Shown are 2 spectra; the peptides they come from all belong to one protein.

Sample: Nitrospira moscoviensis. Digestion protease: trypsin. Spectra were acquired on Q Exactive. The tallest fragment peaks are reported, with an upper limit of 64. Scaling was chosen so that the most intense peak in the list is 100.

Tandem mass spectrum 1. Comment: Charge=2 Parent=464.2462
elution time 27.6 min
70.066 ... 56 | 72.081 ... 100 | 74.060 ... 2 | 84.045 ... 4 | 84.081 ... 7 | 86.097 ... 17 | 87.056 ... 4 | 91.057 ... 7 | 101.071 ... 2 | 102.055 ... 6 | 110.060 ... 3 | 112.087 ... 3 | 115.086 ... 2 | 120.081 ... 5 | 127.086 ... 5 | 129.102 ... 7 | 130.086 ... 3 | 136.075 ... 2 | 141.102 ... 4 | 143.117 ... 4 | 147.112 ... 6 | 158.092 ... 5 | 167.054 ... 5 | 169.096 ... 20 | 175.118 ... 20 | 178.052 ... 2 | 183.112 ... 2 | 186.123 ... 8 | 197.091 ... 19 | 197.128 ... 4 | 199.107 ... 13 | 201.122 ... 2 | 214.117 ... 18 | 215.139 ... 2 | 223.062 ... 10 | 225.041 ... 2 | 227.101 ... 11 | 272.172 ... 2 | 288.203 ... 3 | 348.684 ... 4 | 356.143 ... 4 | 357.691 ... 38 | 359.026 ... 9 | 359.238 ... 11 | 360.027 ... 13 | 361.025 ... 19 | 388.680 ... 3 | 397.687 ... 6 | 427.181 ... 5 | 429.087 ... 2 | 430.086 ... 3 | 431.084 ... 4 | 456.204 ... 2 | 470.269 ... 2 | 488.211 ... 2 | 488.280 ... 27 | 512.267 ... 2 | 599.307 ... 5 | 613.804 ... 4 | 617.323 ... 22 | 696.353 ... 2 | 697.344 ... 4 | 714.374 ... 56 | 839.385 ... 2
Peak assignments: 175.118 y1 | 288.203 y2 | 359.238 y3 | 488.280 y4 | 617.323 y5 | 714.374 y6 | 357.691 y6^2 | 214.117 b2 | 158.092 y1-NH3 | 470.269 y4-H2O | 599.307 y5-H2O | 697.344 y6-NH3 | 348.684 y6-H2O^2 | 197.091 b2-NH3 | 186.123 a2 | 199.107 internal PE-CO | 227.101 internal PE | 356.143 internal PEE | 427.181 internal PEEA | 70.066 imm(P) | 72.081 imm(V) | 84.045 imm(E-H2O) | 86.097 imm(L/I) | 87.056 imm(N) | 102.055 imm(E) | 112.087 imm(R-NH3)
Interpretation: VNPEEALR
Reliability: 0.99

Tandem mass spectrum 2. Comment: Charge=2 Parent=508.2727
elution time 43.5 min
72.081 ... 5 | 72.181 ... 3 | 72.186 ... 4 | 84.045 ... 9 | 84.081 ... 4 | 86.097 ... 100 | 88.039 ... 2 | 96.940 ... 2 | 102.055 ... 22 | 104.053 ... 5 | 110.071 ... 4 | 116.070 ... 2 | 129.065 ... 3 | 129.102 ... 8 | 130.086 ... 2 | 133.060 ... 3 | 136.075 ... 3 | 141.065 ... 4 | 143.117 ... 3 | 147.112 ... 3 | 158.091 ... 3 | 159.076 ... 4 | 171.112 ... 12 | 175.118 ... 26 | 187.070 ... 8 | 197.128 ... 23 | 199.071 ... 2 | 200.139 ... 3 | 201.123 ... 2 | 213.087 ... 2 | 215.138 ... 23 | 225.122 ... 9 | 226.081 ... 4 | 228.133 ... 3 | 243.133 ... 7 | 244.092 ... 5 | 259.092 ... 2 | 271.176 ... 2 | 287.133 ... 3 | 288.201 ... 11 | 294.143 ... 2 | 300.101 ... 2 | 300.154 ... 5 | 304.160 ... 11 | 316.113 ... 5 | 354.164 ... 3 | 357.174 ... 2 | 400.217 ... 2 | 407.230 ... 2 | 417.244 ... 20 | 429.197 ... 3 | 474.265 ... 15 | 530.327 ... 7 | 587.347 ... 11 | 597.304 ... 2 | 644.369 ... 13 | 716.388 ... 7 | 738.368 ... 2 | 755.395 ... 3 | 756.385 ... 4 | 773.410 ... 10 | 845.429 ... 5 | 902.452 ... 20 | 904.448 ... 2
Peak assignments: 175.118 y1 | 288.201 y2 | 417.244 y3 | 474.265 y4 | 587.347 y5 | 716.388 y6 | 845.429 y7 | 902.452 y8 | 171.112 b2 | 300.154 b3 | 429.197 b4 | 158.091 y1-NH3 | 271.176 y2-NH3 | 400.217 y3-NH3 | 143.117 a2 | 159.076 internal GE-CO | 187.070 internal GE | 215.138 internal EI-CO | 225.122 internal EI-H2O | 243.133 internal EI | 259.092 internal EE | 316.113 internal GEE | 84.045 imm(E-H2O) | 86.097 imm(L/I) | 102.055 imm(E)
Interpretation: IGEEIGELR
Reliability: 0.99

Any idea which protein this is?
Nucleoside triphosphate pyrophosphohydrolase (mazG, A0A0K2G994).

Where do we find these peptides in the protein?
IGEEIGELR (176-184), VNPEEALR (227-234).

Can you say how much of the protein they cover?
They cover 17 of 298 residues (6%).